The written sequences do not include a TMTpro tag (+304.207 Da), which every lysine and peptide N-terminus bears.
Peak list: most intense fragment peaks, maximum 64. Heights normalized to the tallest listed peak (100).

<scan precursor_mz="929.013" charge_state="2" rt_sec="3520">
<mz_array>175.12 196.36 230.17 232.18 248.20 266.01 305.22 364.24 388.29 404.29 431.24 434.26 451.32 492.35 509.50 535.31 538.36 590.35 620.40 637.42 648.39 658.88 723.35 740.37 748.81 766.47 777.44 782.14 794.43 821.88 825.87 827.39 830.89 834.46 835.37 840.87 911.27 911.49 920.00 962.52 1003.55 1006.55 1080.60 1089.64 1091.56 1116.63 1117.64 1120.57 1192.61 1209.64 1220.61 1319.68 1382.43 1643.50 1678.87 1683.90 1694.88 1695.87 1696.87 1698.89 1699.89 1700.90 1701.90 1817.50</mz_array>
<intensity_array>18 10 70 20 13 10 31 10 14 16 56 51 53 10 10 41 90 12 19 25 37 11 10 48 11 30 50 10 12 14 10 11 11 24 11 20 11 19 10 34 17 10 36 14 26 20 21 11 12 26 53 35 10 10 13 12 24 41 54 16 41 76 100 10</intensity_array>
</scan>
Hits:
1. ETLEGQEEVSK, 0.90
Mods: only the fixed ones; Formula: C67[13C]14H135N15[15N]4O29; Bond coverage: 10 of 10; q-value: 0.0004; Protein: Calmegin (Clgn, P52194); Taxon: Mus musculus
Labelled peaks: y2 at 538.36, y1 at 451.32, b8 at 1220.61, b1 at 434.26, b4 at 777.44, b2 at 535.31, b3 at 648.39, y7 at 1080.60, b9 at 1319.68, b6 at 962.52, tag ion at 305.22, y4 at 766.47, y8 at 1209.64, b7 at 1091.56, y3 at 637.42, b5 at 834.46, a3 at 620.40, y8-NH3 at 1192.61, y6-NH3 at 1006.55

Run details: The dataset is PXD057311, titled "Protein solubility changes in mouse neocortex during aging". Species of origin: Mus musculus. The sample: run type: fraction series; material: neocortex; fraction: basic pH fraction 30. Digestion: trypsin. Instrument = Orbitrap Exploris 480; fragmentation = HCD.